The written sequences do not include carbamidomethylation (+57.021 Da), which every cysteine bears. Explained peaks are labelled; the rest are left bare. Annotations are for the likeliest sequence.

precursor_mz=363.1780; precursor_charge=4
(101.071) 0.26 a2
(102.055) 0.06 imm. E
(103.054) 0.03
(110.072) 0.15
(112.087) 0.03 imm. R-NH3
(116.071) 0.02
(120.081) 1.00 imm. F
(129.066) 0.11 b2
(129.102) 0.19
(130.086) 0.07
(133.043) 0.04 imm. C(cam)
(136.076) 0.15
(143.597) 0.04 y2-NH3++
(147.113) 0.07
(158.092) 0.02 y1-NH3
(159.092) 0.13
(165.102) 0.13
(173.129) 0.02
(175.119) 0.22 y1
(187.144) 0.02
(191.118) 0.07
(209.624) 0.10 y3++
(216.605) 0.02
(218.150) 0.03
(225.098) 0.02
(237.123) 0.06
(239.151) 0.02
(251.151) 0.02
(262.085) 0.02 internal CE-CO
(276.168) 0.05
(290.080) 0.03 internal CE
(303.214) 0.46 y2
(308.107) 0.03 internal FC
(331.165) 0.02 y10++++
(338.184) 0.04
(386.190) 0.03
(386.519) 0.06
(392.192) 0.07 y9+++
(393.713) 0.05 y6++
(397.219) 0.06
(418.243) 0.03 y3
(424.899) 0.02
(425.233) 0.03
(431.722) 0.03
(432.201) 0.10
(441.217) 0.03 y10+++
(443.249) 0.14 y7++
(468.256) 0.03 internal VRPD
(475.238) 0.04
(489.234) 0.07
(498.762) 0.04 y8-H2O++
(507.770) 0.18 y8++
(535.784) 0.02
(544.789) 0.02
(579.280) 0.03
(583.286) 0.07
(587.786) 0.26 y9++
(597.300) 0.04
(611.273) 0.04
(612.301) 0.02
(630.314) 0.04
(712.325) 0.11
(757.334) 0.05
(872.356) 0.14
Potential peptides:
- GAFCEVRPDDKR | 99%
Elemental formula: C60H96N20O20S | Calculated mass: 1448.6830 Da | Precursor mass error: -0.1 ppm | Intensity explained: 58% | Cleavages seen: 8 of 11 | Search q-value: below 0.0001

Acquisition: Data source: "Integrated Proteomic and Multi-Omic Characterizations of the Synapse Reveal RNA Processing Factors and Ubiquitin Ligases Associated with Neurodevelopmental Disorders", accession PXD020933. The study's record names Homo sapiens and Mus musculus. PSD fractionation (sucrose/Triton/deoxycholate) or antibody immunoprecipitation from cortex lysate; SDS-PAGE, gel slices trypsin-digested, peptides extracted, stage-tip desalting; nanoLC (EASY-nLC1200) on Q Exactive Plus Orbitrap. Experimental condition: strain: hiPSC-derived induced neurons; material: induced neurons; time: 3 weeks; extract: postsynaptic density fraction. Enzyme: trypsin. The fragments were produced by HCD.